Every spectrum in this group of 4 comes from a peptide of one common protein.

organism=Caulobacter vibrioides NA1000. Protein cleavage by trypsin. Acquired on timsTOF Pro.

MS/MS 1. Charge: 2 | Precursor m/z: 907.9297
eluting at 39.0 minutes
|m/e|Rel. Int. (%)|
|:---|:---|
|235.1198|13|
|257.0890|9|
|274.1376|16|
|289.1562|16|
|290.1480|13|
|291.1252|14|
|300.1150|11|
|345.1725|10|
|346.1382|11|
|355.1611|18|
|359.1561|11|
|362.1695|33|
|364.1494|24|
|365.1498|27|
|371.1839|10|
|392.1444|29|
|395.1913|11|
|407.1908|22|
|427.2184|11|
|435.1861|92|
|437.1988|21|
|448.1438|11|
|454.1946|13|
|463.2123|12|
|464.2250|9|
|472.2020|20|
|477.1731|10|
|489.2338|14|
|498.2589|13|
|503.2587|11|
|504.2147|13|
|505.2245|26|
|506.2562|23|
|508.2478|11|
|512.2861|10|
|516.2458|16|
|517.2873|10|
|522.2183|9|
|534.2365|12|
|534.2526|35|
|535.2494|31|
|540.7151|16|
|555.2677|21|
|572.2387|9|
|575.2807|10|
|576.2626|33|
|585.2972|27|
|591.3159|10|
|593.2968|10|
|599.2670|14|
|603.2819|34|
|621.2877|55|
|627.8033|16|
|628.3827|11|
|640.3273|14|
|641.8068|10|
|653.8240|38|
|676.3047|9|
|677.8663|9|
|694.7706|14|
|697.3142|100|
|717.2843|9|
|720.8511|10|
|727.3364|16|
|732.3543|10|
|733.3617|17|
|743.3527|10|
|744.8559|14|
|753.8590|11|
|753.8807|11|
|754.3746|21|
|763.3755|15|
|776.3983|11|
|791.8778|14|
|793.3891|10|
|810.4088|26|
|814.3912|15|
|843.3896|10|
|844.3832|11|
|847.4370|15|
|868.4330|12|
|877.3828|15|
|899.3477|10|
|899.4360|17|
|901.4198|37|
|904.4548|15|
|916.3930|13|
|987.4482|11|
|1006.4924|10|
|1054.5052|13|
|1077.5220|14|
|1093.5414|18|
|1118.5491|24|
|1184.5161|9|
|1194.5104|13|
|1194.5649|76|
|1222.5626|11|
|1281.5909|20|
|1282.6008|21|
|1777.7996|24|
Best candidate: AEYAVSPDTAIYATATGN (very strong, 99%)
Matched peaks: {"274.14": "int. TAT", "291.13": "y3", "346.14": "b3-H2O", "362.17": "y4", "364.15": "b3", "407.19": "a4", "435.19": "b4", "463.21": "y5", "506.26": "a5", "516.25": "b5-H2O", "534.25": "b5", "603.28": "b6-H2O", "621.29": "b6", "697.31": "y7", "810.41": "y8", "916.39": "b9-H2O", "987.45": "b10-H2O", "1118.55": "b11", "1194.56": "y12", "1281.59": "b12", "1282.60": "b12 M+1"}

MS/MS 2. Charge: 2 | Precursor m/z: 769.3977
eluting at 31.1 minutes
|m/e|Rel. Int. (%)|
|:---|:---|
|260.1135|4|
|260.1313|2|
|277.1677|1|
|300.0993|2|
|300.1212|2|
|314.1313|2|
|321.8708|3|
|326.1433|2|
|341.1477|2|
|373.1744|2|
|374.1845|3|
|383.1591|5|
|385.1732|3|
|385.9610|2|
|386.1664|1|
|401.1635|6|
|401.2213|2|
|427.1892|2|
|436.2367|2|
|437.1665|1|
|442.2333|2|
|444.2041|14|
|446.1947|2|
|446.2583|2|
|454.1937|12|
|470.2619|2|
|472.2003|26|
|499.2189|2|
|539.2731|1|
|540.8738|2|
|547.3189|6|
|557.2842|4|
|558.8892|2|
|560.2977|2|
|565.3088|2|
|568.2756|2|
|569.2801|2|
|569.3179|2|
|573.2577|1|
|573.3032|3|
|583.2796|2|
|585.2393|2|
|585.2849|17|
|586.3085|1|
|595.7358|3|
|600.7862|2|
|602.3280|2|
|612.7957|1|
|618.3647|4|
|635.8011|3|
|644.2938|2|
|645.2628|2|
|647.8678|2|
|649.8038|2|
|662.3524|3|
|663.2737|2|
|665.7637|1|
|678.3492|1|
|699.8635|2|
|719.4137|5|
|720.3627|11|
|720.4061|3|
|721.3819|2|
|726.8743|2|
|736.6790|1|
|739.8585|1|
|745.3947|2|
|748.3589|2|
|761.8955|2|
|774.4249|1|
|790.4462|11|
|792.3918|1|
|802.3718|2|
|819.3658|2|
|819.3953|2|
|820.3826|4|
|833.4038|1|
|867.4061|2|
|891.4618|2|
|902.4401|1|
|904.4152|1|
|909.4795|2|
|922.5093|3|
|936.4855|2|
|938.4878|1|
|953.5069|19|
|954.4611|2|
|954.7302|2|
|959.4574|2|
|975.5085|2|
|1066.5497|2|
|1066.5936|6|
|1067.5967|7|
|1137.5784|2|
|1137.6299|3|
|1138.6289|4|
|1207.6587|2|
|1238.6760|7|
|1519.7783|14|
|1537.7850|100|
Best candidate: SPDTAIYATATGNKK (very strong, 99%)
Matched peaks: {"300.12": "b3", "373.17": "a4", "383.16": "b4-H2O", "385.17": "int. PDTA", "401.16": "b4", "454.19": "b5-H2O", "472.20": "b5", "547.32": "y5", "569.32": "y11²⁺", "585.28": "b6", "618.36": "y6", "719.41": "y7", "720.36": "a7", "748.36": "b7", "790.45": "y8", "819.40": "b8", "902.44": "b9-H2O", "936.49": "y9-NH3", "953.51": "y9", "1066.59": "y10", "1067.60": "y10 M+1", "1137.63": "y11", "1138.63": "y11 M+1", "1238.68": "y12", "1537.79": "precursor"}

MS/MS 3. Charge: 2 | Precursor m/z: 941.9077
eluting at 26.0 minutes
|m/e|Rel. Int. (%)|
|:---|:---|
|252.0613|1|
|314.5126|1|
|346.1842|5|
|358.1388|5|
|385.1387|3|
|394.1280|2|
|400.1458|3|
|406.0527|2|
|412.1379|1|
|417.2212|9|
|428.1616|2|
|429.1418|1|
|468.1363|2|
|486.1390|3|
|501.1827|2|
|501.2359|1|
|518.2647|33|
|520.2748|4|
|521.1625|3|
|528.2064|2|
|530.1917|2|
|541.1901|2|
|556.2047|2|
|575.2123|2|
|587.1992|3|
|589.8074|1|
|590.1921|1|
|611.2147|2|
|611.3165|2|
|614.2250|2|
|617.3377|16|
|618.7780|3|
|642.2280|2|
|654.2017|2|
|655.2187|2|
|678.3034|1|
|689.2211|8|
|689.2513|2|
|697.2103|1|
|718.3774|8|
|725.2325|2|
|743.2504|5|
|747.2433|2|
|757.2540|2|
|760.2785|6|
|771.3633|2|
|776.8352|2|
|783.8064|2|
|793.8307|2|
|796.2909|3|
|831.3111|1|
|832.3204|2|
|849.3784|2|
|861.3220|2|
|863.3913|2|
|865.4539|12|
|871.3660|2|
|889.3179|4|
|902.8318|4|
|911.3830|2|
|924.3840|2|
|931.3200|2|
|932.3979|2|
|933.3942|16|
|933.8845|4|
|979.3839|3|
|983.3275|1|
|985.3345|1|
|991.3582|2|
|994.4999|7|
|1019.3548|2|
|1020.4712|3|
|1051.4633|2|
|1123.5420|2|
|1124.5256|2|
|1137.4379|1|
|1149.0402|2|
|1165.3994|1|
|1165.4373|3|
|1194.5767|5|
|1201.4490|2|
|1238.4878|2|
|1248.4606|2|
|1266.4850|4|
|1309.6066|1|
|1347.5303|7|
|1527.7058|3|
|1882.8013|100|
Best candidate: ADNGSEDAEEFTVTANGR (very strong, 99%)
Matched peaks: {"346.18": "y3", "358.14": "b4", "417.22": "y4", "518.26": "y5", "556.20": "b6-H2O", "617.34": "y6", "743.25": "b8-NH3", "760.28": "b8", "861.32": "a9", "865.45": "y8", "889.32": "b9", "933.39": "precursor-NH3²⁺", "994.50": "y9", "1123.54": "y10", "1137.44": "a11", "1165.44": "b11", "1194.58": "y11", "1238.49": "a12", "1248.46": "b12-H2O", "1266.49": "b12", "1309.61": "y12", "1347.53": "b13-H2O", "1882.80": "precursor"}

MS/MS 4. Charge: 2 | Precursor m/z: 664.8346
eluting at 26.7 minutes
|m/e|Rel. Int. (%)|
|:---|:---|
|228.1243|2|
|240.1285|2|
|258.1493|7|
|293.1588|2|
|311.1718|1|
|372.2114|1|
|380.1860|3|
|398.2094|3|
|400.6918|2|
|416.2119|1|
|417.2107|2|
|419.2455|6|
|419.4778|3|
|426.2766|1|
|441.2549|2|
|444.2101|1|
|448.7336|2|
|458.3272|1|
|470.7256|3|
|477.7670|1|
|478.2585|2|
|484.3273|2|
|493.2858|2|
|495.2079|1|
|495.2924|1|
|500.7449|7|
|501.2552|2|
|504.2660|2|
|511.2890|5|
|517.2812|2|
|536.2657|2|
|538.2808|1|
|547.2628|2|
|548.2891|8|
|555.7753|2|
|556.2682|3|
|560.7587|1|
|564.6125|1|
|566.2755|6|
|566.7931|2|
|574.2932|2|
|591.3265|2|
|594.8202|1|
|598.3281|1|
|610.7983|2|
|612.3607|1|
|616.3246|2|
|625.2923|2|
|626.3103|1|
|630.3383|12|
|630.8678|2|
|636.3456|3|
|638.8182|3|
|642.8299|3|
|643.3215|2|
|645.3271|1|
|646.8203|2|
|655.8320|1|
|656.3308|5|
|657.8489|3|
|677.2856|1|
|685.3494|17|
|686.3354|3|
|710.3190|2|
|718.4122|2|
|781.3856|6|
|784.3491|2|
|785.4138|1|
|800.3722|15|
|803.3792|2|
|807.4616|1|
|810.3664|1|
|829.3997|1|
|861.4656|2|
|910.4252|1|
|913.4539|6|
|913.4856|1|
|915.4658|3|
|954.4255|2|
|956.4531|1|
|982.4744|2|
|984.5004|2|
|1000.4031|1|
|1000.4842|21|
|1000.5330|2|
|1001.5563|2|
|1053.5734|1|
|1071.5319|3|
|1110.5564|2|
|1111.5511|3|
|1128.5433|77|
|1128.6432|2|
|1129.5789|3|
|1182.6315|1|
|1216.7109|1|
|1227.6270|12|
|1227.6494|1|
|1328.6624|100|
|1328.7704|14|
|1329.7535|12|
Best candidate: TVGASIDHELMR (very strong, 99%)
Matched peaks: {"258.15": "b3", "311.17": "b4-H2O", "398.21": "b5-H2O", "400.69": "y6²⁺", "416.21": "b5", "419.25": "y3", "500.74": "y8²⁺", "511.29": "b6-H2O", "536.27": "y9²⁺", "548.29": "y4", "555.78": "y10-H2O²⁺", "556.27": "y10-NH3²⁺", "626.31": "b7-H2O", "655.83": "precursor-H2O²⁺", "656.33": "precursor-NH3²⁺", "685.35": "y5", "781.39": "b8", "800.37": "y6", "910.43": "b9", "913.45": "y7", "982.47": "y8-H2O", "1000.48": "y8", "1071.53": "y9", "1110.56": "y10-H2O", "1128.54": "y10", "1227.63": "y11", "1328.66": "precursor"}

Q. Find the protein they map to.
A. Beta-barrel porin type 2 (CCNA_00162, A0A0H3C3X1).

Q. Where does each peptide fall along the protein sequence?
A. ADNGSEDAEEFTVTANGR (114-131), AEYAVSPDTAIYATATGN (225-242), SPDTAIYATATGNKK (230-244), TVGASIDHELMR (337-348).

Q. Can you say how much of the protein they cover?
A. The coverage comes to 50 of 422 residues, or 12%.